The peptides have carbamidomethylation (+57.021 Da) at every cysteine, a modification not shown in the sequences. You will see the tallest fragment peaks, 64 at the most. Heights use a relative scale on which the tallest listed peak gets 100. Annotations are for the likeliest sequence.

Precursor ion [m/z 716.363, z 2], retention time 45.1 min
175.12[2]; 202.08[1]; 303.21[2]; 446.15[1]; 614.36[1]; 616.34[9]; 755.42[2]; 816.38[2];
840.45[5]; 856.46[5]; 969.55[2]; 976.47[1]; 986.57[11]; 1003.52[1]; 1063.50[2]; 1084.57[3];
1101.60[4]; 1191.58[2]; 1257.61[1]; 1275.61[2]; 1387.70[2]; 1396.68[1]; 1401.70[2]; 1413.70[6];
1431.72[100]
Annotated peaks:
- y(1), 175.12
- y(6), 616.34
- y(9), 986.57
- y(10), 1101.60
- b(3), 202.08
- b(5), 446.15
- b(8), 816.38
- b(13), 1257.61
- y(7)-NH3, 755.42
- y(8)-NH3, 856.46
- y(9)-NH3, 969.55
- y(10)-NH3, 1084.57
- parent, 1431.72
Top candidate: SGGEDLTRPLSSGR (prob. 90%)
Molecular formula: C57H98N20O23 | Theoretical neutral mass: 1430.7114 Da | Share of listed intensity explained: 83% | Cleavages seen: 5 of 13 | Stretches of unproven order: S1-G3, L6-R8, P9-G13

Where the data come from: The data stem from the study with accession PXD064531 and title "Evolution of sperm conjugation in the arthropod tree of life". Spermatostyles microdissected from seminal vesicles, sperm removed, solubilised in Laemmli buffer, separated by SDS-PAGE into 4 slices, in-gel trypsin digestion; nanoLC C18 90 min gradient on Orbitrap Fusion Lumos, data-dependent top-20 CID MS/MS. Sample conditions: organism: Cuerna striata; material: spermatostyles (pooled from several males); extract: SDS-PAGE gel slice, in-gel tryptic digest; fraction: gel slice 2. Digestion of the proteins employed trypsin. Acquisition was done on Orbitrap Fusion Lumos.